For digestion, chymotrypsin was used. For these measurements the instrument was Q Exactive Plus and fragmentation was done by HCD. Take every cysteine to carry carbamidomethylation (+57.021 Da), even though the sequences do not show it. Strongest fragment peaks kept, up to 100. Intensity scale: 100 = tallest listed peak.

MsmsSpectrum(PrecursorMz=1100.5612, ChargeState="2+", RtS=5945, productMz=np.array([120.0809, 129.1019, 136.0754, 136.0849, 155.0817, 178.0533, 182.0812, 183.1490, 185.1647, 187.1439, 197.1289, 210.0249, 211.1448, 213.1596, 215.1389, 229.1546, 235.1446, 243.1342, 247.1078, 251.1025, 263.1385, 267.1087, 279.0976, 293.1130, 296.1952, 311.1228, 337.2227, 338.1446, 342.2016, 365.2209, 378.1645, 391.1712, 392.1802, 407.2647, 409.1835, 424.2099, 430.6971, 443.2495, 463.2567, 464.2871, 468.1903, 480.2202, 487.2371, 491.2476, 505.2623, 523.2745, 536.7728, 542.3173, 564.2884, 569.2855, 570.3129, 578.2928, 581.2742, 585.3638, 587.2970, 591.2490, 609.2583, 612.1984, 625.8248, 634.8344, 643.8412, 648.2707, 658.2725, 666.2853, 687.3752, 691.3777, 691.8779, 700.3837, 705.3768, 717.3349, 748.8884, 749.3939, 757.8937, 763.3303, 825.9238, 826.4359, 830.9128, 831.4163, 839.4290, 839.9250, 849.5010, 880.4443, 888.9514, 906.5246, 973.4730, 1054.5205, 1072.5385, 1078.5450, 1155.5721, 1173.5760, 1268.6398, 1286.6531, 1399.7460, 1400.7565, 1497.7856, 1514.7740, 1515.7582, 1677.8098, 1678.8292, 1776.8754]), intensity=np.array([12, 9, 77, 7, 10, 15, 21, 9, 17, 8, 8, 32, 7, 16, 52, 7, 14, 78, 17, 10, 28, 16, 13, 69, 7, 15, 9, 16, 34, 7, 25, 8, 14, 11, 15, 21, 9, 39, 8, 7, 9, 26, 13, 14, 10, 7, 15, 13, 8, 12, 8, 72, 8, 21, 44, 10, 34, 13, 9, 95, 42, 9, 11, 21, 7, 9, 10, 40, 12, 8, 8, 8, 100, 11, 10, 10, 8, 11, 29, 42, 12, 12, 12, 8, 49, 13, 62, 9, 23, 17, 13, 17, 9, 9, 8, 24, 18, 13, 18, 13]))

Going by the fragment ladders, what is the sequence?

For the precursor at m/z 1100.5612 in charge state 2+, the neutral mass is 2199.108 Da.

y ladder as read from the C-terminus, with water plus a proton (19.018) as the base:
y1 182.0812: +163.0634 = Y
y2 311.1228: +129.0416 = E
y3 424.2099: +113.0871 = L/I
y4 523.2745: +99.0646 = V
From the last y ion up to MH+: 1676.84 = a gap, not read here

From a start of one proton (1.007), the b ions read from the N-terminal end:
b2 267.1087: +266.1014 = tentatively E + H, order unknown
b3 338.1446: +71.0359 = A
b4 409.1835: +71.0389 = A
b5 480.2202: +71.0367 = A
b6 609.2583: +129.0381 = E
b7 666.2853: +57.0270 = G
b8 763.3303: +97.0450 = P
b10 973.4730: +210.1427 = tentatively L/I + P, order unknown
b11 1072.5385: +99.0655 = V
b12 1173.5760: +101.0375 = T
b13 1286.6531: +113.0771 = L/I
b14 1399.7460: +113.0929 = L/I
b15 1514.7740: +115.0280 = D

Between the cleavages of b 1514.7740 and y 523.2745, by the precursor mass: 163.07 = Y

Combined: <266.1014>AAAEGP<210.1427>VTLLDYVLEY. These steps give only the mass of each gap. L stands for leucine or isoleucine, which have the same mass.

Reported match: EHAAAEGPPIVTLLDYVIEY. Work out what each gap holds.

266.1014 = EH (calculated 266.102)
210.1427 = PI (calculated 210.137)
Peptide mass: 2199.110 Da (calculated).

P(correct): 0.99
Matched peaks:
136.0754	imm Y
155.0817	internal-GP
182.0812	y1
183.1490	internal-PI-CO
185.1647	internal-IV-CO
187.1439	internal-TL-CO
197.1289	internal-TL-H2O
211.1448	internal-PI
213.1596	internal-IV
215.1389	internal-TL
235.1446	internal-YV-CO
243.1342	internal-IE
251.1025	internal-DY-CO
263.1385	internal-YV
267.1087	b2
279.0976	internal-DY
293.1130	y2-H2O
311.1228	y2
338.1446	b3
342.2016	internal-LLD
378.1645	internal-DYV
391.1712	b4-H2O
392.1802	internal-LDY
407.2647	internal-PPIV
409.1835	b4
424.2099	y3
443.2495	internal-TLLD
480.2202	b5
487.2371	b10++
491.2476	internal-LDYV
505.2623	y4-H2O
523.2745	y4
536.7728	b11++
578.2928	b12-H2O++
587.2970	b12++
591.2490	b6-H2O
609.2583	b6
634.8344	b13-H2O++
643.8412	b13++
648.2707	b7-H2O
666.2853	b7
691.3777	b14-H2O++
691.8779	b14-H2O++ isotope
700.3837	b14++
748.8884	b15-H2O++
749.3939	b15-H2O++ isotope
757.8937	b15++
763.3303	b8
839.4290	b16++
839.9250	b16++ isotope
888.9514	b17++
973.4730	b10
1054.5205	b11-H2O
1072.5385	b11
1155.5721	b12-H2O
1173.5760	b12
1268.6398	b13-H2O
1286.6531	b13
1399.7460	b14
1400.7565	b14 isotope
1514.7740	b15